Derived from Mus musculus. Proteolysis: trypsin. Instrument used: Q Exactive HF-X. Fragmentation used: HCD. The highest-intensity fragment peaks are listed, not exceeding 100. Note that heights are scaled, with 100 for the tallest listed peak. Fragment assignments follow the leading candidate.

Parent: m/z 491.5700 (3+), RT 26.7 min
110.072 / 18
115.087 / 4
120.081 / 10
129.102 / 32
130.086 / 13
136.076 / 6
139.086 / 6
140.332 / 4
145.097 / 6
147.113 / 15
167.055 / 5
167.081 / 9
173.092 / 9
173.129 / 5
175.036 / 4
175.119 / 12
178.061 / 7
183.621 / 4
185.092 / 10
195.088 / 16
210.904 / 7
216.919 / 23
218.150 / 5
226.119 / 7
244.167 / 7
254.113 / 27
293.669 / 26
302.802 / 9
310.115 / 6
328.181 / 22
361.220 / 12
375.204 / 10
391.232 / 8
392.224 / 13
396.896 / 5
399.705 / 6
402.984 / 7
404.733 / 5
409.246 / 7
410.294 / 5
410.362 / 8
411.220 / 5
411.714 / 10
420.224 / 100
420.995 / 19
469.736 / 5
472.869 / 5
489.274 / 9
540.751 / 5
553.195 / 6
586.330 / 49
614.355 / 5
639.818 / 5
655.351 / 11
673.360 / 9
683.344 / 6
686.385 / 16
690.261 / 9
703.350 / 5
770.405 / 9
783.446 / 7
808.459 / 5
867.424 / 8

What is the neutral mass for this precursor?
In daltons, 1471.688, from (m/z − 1.00728) × 3.

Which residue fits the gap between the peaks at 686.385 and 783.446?
Subtraction gives 97.061, which matches the residue mass of proline (P) (97.053).

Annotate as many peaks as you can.
129.10 y_1-H2O
110.07 immonium H
195.09 b_2
686.39 y_6
147.11 y_1
392.22 y_7²⁺
130.09 y_1-NH3
375.20 y_3
690.26 b_7
783.45 y_7
553.20 b_6
310.12 b_3
639.82 y_12²⁺
540.75 b_11-H2O²⁺

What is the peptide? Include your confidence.
GHDAGDHPPITPMK
Posterior probability: 99%

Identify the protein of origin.
DNA topoisomerase 3-beta-1 (Top3b, Q9Z321), residues 381 to 394.

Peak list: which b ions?
b2, b3, b6 and b7.